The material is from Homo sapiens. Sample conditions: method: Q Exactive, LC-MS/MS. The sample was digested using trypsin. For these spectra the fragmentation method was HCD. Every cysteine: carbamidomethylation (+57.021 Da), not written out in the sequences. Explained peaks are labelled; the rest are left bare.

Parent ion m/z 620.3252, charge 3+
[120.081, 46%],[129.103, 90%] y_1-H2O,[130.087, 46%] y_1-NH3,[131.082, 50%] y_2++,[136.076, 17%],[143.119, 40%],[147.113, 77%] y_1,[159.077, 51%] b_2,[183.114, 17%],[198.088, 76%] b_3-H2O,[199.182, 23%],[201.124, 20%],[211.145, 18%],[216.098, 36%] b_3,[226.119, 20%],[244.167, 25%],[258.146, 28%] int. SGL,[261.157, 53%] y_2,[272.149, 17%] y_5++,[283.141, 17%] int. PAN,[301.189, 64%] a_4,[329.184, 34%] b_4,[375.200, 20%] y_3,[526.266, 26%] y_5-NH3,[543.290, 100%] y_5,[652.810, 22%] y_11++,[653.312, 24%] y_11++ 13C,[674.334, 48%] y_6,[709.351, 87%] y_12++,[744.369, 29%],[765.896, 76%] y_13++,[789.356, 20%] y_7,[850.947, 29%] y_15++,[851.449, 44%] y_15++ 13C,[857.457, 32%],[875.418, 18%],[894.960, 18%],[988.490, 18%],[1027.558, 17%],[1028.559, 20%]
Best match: ASGLLLERMVDMPANNK (99%)
Elemental formula: C78H135N23O25S2 | Precursor mass error: +5.2 ppm | Protein: Methyltransferase-like 26 (METTL26, Q96S19) | Protein positions: 181-197 | Organism: Homo sapiens | Precursor neutral mass: 1857.954 Da | Stretches of unproven order: A1-S2, E7-V10, P13-A14